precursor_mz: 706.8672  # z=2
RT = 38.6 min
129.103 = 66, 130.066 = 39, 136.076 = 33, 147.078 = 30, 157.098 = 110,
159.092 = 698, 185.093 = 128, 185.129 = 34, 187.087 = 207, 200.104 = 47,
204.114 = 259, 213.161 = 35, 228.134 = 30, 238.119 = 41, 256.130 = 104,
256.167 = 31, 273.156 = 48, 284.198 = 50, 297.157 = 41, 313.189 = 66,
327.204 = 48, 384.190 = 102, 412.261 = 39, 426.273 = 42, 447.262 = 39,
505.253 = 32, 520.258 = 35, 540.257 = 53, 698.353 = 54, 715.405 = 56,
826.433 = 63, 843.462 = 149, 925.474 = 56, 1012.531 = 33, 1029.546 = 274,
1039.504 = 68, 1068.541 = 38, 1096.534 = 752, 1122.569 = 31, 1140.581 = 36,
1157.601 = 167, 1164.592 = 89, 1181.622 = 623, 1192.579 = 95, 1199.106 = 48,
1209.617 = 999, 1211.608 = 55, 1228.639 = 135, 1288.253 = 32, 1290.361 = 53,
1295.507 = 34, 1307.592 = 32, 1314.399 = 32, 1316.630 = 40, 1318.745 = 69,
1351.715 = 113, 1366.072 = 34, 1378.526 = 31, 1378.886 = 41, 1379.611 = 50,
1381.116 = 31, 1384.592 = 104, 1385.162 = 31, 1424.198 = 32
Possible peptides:
- SPAQWQRANGLW-[-0.9840] (99%)
Modified residues: amidation on the C-terminus
Molecular formula: C64H93N21O16
Monoisotopic mass: 1411.7109 Da
Precursor mass error: +6.3 ppm
Explained intensity: 73%
Backbone bonds with an ion: 9 of 11
Protein match: Neuropeptide-like protein 38 (mihp-1, G3MU46)
Organism: Caenorhabditis elegans
Order not shown by the fragments: S1-P2, R7-A8
Matched peaks: 1209.617: b11+ | 1096.534: b10+ | 159.092: imm. W | 1181.622: a11+ | 1029.546: y8+ | 204.114: y1+ | 1157.601: y9+ | 843.462: y7+ | 1228.639: y10+ | 185.093: b2+ | 157.098: a2+ | 256.130: b3+ | 384.190: b4+ | 1039.504: b9+ | 826.433: y7-NH3+ | 715.405: y6+ | 925.474: b8+ | 1211.608: y10-NH3+ | 698.353: p-NH3++ | 540.257: b10-NH3++ | 200.104: int. AQ | 238.119: b3-H2O+ | 297.157: int. PAQ | 1068.541: a10+ | 1140.581: y9-NH3+ | 520.258: b9++ | 228.134: a3+

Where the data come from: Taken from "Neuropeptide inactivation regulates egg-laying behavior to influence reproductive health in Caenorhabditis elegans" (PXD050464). The sample was taken from Caenorhabditis elegans. Conditions of this sample: material: whole worms (adult hermaphrodites); time: day 2 adult; extract: acidified methanol, hexane delipidated, size-exclusion >700 Da, C18 desalted (endogenous peptides). Undigested sample; no protease applied. Mass spectrometer used: Q Exactive.